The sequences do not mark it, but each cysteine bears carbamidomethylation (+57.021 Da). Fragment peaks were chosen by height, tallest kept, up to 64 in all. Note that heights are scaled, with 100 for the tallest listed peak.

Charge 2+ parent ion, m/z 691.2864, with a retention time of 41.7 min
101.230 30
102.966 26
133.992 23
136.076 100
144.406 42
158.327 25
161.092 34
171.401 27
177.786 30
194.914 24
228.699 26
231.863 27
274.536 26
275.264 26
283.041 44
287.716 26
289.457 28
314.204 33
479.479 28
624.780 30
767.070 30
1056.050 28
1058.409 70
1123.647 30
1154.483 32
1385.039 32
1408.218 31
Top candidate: SGSYRDGYDGYAA [possible]
Peak assignments:
ion	m/z
immonium Y	136.076
y2	161.092
b10	1058.409

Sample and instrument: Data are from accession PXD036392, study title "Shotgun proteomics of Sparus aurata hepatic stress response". Sample species: Sparus aurata. Digestion enzyme: trypsin. Measurements were performed with Q Exactive as the instrument.